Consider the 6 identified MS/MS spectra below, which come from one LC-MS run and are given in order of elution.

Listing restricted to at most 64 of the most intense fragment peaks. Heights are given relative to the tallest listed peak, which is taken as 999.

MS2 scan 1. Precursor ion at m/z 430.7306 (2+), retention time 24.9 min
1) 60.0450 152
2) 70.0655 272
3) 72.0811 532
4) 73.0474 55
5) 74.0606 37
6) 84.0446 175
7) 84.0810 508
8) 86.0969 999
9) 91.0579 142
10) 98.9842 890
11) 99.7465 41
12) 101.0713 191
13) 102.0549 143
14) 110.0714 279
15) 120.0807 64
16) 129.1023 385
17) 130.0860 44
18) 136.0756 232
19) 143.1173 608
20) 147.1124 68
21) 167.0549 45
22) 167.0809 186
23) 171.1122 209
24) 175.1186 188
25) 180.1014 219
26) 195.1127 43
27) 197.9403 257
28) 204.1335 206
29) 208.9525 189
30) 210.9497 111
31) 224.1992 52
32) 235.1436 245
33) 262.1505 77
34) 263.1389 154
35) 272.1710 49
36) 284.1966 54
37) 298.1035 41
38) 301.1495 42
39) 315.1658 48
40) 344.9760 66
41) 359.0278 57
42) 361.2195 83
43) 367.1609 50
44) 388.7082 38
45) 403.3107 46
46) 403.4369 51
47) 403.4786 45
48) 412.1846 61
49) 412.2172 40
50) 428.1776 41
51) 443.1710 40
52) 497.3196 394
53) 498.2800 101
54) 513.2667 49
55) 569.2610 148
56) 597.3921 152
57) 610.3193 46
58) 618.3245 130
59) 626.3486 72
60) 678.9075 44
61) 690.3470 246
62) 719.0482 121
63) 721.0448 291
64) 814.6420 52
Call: AVLM(+15.99)PEGK - almost certain, 98%
Modifications: oxidation on M4
Precursor mass error: -0.8 ppm
Matched intensity: 44%
Bonds covered: 4 of 7
Annotated peaks: {"70.07": "imm P", "72.08": "imm V", "84.04": "imm E-H2O", "84.08": "imm K-NH3", "86.10": "imm L/I", "102.05": "imm E", "129.10": "y1-H2O", "130.09": "y1-NH3", "143.12": "a2", "147.11": "y1", "171.11": "b2", "204.13": "y2", "284.20": "b3", "315.17": "y3-H2O", "412.22": "y4-H2O", "513.27": "y5-CH4SO", "626.35": "y6-CH4SO", "690.35": "y6"}

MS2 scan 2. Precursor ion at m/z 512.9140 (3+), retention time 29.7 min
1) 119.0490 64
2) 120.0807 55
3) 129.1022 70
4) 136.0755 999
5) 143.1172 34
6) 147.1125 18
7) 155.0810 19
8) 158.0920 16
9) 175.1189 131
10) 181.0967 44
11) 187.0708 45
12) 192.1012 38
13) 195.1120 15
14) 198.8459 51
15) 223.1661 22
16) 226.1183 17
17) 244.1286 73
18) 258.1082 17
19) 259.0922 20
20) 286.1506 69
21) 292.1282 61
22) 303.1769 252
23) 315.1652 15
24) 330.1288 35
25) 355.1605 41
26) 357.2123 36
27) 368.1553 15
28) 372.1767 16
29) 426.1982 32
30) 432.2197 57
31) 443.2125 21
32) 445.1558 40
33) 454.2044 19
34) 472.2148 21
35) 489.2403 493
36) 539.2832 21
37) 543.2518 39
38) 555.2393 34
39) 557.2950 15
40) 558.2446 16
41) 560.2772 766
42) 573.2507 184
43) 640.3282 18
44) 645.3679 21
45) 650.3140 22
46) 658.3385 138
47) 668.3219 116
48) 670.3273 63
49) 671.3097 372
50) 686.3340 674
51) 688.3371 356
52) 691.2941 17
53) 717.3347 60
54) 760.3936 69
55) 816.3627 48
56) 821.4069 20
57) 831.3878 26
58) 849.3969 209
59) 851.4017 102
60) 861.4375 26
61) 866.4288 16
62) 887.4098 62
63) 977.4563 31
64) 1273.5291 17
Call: KDAEELYQAGEQR - almost certain, 99%
Modifications: none
Precursor mass error: -0.9 ppm
Matched intensity: 85%
Bonds covered: 10 of 12
Annotated peaks: {"136.08": "imm Y", "158.09": "y1-NH3", "175.12": "y1", "187.07": "internal DA", "226.12": "b2-H2O", "244.13": "b2", "258.11": "internal EQ", "259.09": "internal EE", "286.15": "y2-NH3", "292.13": "internal YQ", "303.18": "y2", "315.17": "b3", "330.13": "internal AEE", "372.18": "internal EEL", "426.20": "y7 2+", "432.22": "y3", "443.21": "internal AEEL", "445.16": "internal DAEE", "472.21": "y4-NH3", "489.24": "y4", "543.25": "y5-NH3", "555.24": "b5-H2O", "560.28": "y5", "573.25": "b5", "658.34": "a6", "668.32": "b6-H2O", "670.33": "y6-H2O", "671.31": "y6-NH3", "686.33": "b6", "688.34": "y6", "821.41": "a7", "831.39": "b7-H2O", "849.40": "b7", "851.40": "y7", "977.46": "b8"}

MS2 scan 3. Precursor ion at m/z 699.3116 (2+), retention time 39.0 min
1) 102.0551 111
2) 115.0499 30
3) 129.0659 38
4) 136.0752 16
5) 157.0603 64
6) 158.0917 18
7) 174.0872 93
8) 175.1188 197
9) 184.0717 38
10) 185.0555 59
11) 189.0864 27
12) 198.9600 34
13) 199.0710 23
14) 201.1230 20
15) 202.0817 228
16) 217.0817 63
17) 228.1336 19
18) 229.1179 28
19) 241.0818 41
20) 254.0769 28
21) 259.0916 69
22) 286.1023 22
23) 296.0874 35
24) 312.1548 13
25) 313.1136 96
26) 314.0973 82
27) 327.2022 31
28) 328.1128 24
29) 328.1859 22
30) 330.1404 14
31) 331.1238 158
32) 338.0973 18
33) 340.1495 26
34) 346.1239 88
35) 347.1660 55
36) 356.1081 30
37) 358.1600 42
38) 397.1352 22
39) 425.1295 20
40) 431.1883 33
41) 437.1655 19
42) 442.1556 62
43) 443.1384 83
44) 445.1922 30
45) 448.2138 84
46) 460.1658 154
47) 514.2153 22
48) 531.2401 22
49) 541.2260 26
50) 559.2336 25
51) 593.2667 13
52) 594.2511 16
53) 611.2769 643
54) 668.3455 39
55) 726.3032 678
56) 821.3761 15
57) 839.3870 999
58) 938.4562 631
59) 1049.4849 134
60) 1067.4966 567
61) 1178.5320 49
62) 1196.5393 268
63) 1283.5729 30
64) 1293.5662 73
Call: NSEEVIDYTGDR - almost certain, 99%
Modifications: none
Precursor mass error: -1.4 ppm
Matched intensity: 92%
Bonds covered: 10 of 11
Annotated peaks: {"102.06": "imm E", "136.08": "imm Y", "158.09": "y1-NH3", "174.09": "a2", "175.12": "y1", "184.07": "b2-H2O", "185.06": "b2-NH3", "189.09": "internal SE-CO", "199.07": "internal SE-H2O", "201.12": "internal EV-CO", "202.08": "b2", "217.08": "internal SE", "229.12": "internal EV", "241.08": "internal EE-H2O", "259.09": "internal EE", "313.11": "b3-H2O", "314.10": "b3-NH3", "328.11": "internal SEE-H2O", "328.19": "internal VID", "330.14": "y3-NH3", "331.12": "b3", "340.15": "internal EEV-H2O", "346.12": "internal SEE", "347.17": "y3", "358.16": "internal EEV", "431.19": "y4-NH3", "437.17": "internal DYTG", "442.16": "b4-H2O", "443.14": "b4-NH3", "445.19": "internal SEEV", "448.21": "y4", "460.17": "b4", "531.24": "a5", "541.23": "b5-H2O", "559.23": "b5", "593.27": "y5-H2O", "594.25": "y5-NH3", "611.28": "y5", "726.30": "y6", "821.38": "y7-H2O", "839.39": "y7", "938.46": "y8", "1049.48": "y9-H2O", "1067.50": "y9", "1178.53": "y10-H2O", "1196.54": "y10", "1283.57": "y11"}

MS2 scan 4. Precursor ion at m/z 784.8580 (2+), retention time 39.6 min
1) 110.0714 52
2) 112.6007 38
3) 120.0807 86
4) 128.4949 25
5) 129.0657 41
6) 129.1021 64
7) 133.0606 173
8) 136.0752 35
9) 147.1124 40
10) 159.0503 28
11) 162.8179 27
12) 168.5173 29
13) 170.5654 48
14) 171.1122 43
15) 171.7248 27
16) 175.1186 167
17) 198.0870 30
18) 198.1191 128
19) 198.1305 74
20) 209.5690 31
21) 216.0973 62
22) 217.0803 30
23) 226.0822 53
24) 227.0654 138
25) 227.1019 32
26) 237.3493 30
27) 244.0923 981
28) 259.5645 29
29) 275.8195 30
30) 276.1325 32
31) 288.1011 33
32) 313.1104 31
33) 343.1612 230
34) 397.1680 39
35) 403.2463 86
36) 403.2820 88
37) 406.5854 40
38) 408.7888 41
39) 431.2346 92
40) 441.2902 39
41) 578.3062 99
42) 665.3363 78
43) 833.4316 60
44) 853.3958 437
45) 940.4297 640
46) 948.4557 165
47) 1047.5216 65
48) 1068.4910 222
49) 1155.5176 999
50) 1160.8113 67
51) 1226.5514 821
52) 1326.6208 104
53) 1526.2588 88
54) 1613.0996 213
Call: DQVASQSGMSFGAQR - almost certain, 99%
Modifications: none
Precursor mass error: -2.2 ppm
Matched intensity: 71%
Bonds covered: 10 of 14
Annotated peaks: {"120.08": "imm F", "129.07": "internal GA", "171.11": "internal VA", "175.12": "y1", "216.10": "a2", "226.08": "b2-H2O", "227.07": "b2-NH3", "244.09": "b2", "276.13": "internal FGA", "343.16": "b3", "397.17": "b4-NH3", "431.23": "y4", "578.31": "y5", "665.34": "y6", "853.40": "y8", "940.43": "y9", "1068.49": "y10", "1155.52": "y11", "1226.55": "y12"}

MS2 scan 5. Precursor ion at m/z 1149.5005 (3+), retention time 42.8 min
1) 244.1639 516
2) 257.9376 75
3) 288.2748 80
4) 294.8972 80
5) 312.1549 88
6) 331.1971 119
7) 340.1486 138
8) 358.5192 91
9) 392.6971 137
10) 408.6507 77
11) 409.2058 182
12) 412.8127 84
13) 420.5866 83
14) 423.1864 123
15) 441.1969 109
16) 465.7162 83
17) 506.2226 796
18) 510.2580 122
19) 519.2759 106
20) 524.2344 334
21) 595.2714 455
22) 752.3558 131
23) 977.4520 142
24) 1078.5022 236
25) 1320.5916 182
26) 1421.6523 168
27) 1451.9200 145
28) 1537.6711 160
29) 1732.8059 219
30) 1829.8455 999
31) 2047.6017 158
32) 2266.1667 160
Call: (-17.03)-QEVTTASNEDTESQNPPVDTNQTNTQDSTSPK - highly likely, 90%
Modifications: cyclisation to pyroglutamate on the N-terminus
Precursor mass error: -2.3 ppm
Matched intensity: 64%
Bonds covered: 11 of 31
Annotated peaks: {"244.16": "y2", "312.15": "a3", "331.20": "y3", "340.15": "b3", "409.21": "internal PPVD", "423.19": "b4-H2O", "441.20": "b4", "510.26": "internal PPVDT", "519.28": "y5", "524.23": "b5-H2O", "595.27": "b6-H2O", "977.45": "y9", "1078.50": "y10", "1320.59": "y12", "1421.65": "y13", "1732.81": "y16", "1829.85": "y17"}

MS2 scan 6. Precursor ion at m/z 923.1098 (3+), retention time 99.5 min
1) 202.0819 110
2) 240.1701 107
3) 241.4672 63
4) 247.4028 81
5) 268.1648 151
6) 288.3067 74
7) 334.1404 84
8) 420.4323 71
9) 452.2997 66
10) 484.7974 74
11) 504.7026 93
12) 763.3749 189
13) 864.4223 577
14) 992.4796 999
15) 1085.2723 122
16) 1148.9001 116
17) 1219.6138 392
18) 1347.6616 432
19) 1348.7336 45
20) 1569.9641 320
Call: NSPGIIGEFMC(+57.02)TIQNIQTTMNIER - highly likely, 90%
Modifications: carbamidomethylation on C11
Precursor mass error: -2.3 ppm
Matched intensity: 70%
Bonds covered: 6 of 23
Annotated peaks: {"202.08": "b2", "268.16": "internal PGI", "334.14": "internal GEF", "763.37": "y6", "864.42": "y7", "992.48": "y8", "1219.61": "y10", "1347.66": "y11"}

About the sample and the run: Sample source (organism): Schistosoma mansoni. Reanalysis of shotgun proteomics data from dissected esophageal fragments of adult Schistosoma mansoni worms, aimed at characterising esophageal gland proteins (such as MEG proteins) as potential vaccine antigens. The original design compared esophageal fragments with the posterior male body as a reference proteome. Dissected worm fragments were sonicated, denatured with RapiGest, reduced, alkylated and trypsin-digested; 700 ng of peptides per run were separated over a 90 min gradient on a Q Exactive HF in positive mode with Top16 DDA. The sample: material: esophageal fragment of adult worm; time: adult, 45 days after mouse infection. Proteolytic enzyme: trypsin. The measurements were made on Q Exactive HF.